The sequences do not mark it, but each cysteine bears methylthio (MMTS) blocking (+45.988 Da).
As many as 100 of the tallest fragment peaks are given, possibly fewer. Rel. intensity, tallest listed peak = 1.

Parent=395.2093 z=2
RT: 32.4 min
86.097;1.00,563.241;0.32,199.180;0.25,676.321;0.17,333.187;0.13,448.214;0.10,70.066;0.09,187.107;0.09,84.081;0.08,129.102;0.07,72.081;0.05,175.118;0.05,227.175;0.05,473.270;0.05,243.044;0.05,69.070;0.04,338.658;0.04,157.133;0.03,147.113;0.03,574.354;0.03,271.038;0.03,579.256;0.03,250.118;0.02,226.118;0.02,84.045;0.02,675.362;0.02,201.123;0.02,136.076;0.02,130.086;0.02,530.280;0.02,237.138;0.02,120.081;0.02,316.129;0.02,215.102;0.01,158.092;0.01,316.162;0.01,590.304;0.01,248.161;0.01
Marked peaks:
175.118 → y1 +R
333.187 → y3 +SA
448.214 → y4 +D
563.241 → y5 +D
676.321 → y6 +L
227.175 → b2 +IL
158.092 → y1-NH3
316.162 → y3-NH3
199.180 → a2
86.097 → immonium L/I
Ranking:
1. ILDDSAR (0.99)
Elemental formula: C32H56N10O13 | Mass error: +1.5 ppm | Intensity explained: 69% | Bond coverage: 5 of 6 | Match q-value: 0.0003 | Protein: Vacuolar protein sorting-associated protein 74 (VPS74, Q06385) | Location: 112-118 | Taxon: Saccharomyces cerevisiae | Neutral mass: 788.404 Da

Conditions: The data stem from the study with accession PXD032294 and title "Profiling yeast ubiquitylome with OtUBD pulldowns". The sample was obtained from Saccharomyces cerevisiae. Sample conditions: material: whole cell lysate, affinity pulldown eluate; medium: YPD; time: mid-exponential phase. Protein digestion was performed with trypsin. Measured on Q Exactive.